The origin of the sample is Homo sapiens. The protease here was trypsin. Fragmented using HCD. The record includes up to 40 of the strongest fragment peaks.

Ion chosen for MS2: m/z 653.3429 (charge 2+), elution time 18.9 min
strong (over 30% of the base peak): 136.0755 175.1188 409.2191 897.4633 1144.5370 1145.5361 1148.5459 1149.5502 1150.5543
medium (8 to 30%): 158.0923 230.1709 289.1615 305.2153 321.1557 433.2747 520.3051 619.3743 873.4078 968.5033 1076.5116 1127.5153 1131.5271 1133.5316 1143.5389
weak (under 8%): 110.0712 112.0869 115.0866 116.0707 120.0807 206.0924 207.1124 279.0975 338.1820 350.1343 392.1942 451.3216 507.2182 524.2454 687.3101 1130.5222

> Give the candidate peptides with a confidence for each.
#1 (tmtpro)-QSVYDAYR - 99%

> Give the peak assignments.
y3 at 409.2191; y1 at 175.1188; imm Y at 136.0755; b5 at 897.4633; b3 at 619.3743; b1 at 433.2747; b2 at 520.3051; y1-17 at 158.0923; y7 at 873.4078; y2-17 at 321.1557; b6 at 968.5033; cleaved tag at 305.2153; imm R-17 at 112.0869; y4 at 524.2454; y2 at 338.1820; int YD at 279.0975; y5 at 687.3101; int YDA at 350.1343; y3-17 at 392.1942; y4-17 at 507.2182

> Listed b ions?
b1, b2, b3, b5 and b6.

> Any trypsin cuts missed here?
Count: 0.

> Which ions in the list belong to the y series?
y1, y2, y3, y4, y5 and y7.